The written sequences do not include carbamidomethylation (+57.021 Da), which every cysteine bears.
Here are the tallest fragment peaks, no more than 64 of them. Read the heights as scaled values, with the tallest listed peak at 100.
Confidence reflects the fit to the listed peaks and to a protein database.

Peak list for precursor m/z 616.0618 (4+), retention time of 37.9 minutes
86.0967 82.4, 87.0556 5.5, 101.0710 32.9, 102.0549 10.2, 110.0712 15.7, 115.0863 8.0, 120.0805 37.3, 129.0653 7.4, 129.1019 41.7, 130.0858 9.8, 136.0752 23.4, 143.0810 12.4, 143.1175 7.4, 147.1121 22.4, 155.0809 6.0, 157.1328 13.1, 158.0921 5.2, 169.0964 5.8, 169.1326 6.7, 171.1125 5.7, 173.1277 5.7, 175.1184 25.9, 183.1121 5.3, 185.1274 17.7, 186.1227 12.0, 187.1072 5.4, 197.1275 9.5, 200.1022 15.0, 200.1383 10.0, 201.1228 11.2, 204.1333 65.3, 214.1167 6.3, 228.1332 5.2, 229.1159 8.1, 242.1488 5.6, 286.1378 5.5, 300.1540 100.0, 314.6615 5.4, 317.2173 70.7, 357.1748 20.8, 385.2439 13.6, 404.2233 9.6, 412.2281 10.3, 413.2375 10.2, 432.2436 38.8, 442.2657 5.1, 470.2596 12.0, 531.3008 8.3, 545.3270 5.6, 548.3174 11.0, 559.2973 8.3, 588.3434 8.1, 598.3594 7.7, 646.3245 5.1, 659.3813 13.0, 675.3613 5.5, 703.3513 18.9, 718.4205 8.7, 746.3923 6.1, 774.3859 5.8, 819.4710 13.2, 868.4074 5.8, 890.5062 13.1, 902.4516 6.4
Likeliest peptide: none found

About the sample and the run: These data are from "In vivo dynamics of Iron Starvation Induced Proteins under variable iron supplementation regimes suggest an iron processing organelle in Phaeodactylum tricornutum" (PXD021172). The specimen is from Phaeodactylum tricornutum. The proteins underwent trypsin digestion. What were the spectra measured on? Q Exactive Plus.